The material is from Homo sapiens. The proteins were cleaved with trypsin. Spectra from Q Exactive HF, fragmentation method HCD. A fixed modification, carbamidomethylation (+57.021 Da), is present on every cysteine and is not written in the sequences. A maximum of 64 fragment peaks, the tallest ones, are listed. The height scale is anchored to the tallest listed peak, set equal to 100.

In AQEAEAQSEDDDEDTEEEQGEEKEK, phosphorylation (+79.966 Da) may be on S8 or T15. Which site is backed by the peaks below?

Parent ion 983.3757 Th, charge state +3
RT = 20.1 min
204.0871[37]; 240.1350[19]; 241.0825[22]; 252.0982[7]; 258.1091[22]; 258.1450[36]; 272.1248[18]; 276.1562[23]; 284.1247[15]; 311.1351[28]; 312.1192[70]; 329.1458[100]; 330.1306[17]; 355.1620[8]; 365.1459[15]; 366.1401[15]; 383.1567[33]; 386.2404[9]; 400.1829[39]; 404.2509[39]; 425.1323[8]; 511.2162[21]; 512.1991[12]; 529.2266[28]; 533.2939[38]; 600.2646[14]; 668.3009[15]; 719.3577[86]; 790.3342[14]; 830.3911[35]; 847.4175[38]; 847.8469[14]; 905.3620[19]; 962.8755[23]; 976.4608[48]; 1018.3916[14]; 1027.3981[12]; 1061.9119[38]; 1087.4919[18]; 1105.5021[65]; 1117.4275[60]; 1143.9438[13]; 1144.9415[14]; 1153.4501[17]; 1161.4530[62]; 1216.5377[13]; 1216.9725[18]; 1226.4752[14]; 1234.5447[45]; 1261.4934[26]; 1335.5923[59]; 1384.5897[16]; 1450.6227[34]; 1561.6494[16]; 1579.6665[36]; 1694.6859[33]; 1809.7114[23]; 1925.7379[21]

Answer: S8 (AQEAEAQS(+79.97)EDDDEDTEEEQGEEKEK). The ions y11 at 1335.5923, y12 at 1450.6227 and y13 at 1579.6665 fit S8 and not T15.

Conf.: 98%
Explained peaks: b3 (329.1458), y6 (719.3577), b3-NH3 (312.1192), y9 (1105.5021), y20-H3PO4^2+ (1161.4530), y11 (1335.5923), y8 (976.4608), y10 (1234.5447), y3 (404.2509), b4 (400.1829), y4 (533.2939), y18-H3PO4^2+ (1061.9119), y7 (847.4175), y2-H2O (258.1450), y13 (1579.6665), y7-NH3 (830.3911), y12 (1450.6227), y14 (1694.6859), b4-NH3 (383.1567), b5 (529.2266), b3-H2O (311.1351), y22-H3PO4^2+ (1261.4934), y2 (276.1562), y16^2+ (962.8755), y15 (1809.7114), int. QE (258.1091), b5-H2O (511.2162), y15^2+ (905.3620), int. AEA (272.1248), y9-H2O (1087.4919), int. EAE (330.1306), y13-H2O (1561.6494), y11^2+ (668.3009), b6 (600.2646), y17-H2O^2+ (1018.3916), y13^2+ (790.3342), y14^2+ (847.8469), y10-H2O (1216.5377), y17^2+ (1027.3981), b5-NH3 (512.1991), y3-H2O (386.2404)